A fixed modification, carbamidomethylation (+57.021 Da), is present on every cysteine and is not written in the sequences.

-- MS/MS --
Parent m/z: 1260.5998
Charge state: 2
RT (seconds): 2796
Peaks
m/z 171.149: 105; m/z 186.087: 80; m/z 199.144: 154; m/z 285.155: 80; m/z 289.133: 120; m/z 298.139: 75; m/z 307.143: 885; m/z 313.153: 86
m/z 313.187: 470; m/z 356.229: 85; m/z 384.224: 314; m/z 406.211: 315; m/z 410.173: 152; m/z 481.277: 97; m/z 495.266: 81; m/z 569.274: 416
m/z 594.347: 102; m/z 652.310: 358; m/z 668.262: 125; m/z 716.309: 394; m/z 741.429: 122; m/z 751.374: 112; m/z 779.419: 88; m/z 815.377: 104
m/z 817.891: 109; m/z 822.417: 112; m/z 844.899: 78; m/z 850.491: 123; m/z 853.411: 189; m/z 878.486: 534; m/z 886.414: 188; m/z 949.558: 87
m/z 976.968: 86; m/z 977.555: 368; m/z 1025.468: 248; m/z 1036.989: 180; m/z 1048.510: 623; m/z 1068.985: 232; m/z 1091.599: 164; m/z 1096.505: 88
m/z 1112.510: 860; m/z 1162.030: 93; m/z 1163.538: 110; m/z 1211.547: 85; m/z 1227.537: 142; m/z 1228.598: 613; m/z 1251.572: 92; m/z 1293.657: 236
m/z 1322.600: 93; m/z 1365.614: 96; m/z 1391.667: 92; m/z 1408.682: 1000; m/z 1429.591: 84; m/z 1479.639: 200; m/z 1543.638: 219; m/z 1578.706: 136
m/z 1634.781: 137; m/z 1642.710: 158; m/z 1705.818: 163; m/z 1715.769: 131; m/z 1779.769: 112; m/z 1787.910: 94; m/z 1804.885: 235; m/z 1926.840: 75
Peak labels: y2 +CK = 307.143, y3 +V = 406.211, y4 +Y = 569.274, y5 +M[Oxidation] = 716.309, y6 +V = 815.377, y7 +A = 886.414, y9 +PE = 1112.510, y10 +D = 1227.537, y12 +SD = 1429.591, y13 +N = 1543.638, y14 +V = 1642.710, y15 +H = 1779.769, y16 +F = 1926.840, y18²⁺ +PI = 1068.985, b2 +VV = 199.144, b3 +N = 313.187, b4 +A = 384.224, b5 +P = 481.277, b7 +IF = 741.429, b8 +H = 878.486, b9 +V = 977.555, b10 +N = 1091.599, b12 +SD = 1293.657, b13 +D = 1408.682, b15 +PE = 1634.781, b15²⁺ = 817.891, b16 +A = 1705.818, b16²⁺ = 853.411, b17 +V = 1804.885, y2-H2O = 289.133, y5-CH4SO = 652.310, y6-CH4SO = 751.374, y7-CH4SO = 822.417, y9-CH4SO = 1048.510, y10-CH4SO = 1163.538, y13-CH4SO = 1479.639, y14-CH4SO = 1578.706, y15-CH4SO = 1715.769, y18-CH4SO²⁺ = 1036.989, b13-NH3 = 1391.667, b16-NH3²⁺ = 844.899, a2 = 171.149, a4 = 356.229, a8 = 850.491, a9 = 949.558, precursor-CH4SO²⁺ = 1228.598, NA internal = 186.087, VNA internal = 285.155, PEA internal = 298.139, VM[Oxidation]Y internal = 410.173
What it could be:
#1 VVNAPIFHVNSDDPEAVM[Oxidation]YVCK, confident
Precursor error: +1.0 ppm
Bonds covered: 17 of 21
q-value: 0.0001
Protein: 2-oxoglutarate dehydrogenase complex component E1 (OGDH, Q02218)
Protein's organism: Homo sapiens
Neutral mass: 2519.185 Da

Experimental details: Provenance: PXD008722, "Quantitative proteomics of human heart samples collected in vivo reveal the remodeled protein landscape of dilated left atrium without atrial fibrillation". The sample material stems from Homo sapiens. Recorded for this sample: material: right atrium biopsy; clinical group: mitral valve regurgitation; fraction: 10. The protease used was trypsin. Instrument: Q Exactive; fragmentation: HCD.